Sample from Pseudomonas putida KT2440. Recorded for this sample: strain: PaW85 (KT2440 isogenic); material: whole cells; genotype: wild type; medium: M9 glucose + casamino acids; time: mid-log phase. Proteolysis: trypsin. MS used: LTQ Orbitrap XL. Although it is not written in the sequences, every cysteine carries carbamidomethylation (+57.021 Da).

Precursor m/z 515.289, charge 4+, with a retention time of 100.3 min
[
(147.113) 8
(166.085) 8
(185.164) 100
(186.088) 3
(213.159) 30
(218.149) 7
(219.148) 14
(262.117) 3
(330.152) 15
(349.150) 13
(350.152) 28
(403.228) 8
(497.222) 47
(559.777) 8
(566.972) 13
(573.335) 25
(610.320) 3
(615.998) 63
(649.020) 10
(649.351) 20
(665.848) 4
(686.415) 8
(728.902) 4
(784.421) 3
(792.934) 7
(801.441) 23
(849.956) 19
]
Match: IVFNQDKQGVKDIAVNAAK
Chance of being right: 99%
Calculated monoisotopic mass: 2057.1269 Da
Share of listed intensity explained: 72%
Backbone bonds with an ion: 11 of 18
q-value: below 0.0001
From protein: 2-isopropylmalate synthase (leuA, Q88P28)
Organism: Pseudomonas putida
Ions assigned:
[
(147.113) 8 (y1)
(166.085) 8 (unknown)
(185.164) 100 (a2)
(186.088) 3 (int QG)
(213.159) 30 (b2)
(218.149) 7 (y2)
(219.148) 14 (unknown)
(262.117) 3 (int FN)
(330.152) 15 (unknown)
(349.150) 13 (unknown)
(350.152) 28 (unknown)
(403.228) 8 (y4)
(497.222) 47 (unknown)
(559.777) 8 (unknown)
(566.972) 13 (y16^3)
(573.335) 25 (y6)
(610.320) 3 (unknown)
(615.998) 63 (y17^3)
(649.020) 10 (y18^3)
(649.351) 20 (y18^3 13C)
(665.848) 4 (unknown)
(686.415) 8 (y7)
(728.902) 4 (y14^2)
(784.421) 3 (y8-NH3)
(792.934) 7 (y15^2)
(801.441) 23 (y8)
(849.956) 19 (y16^2)
]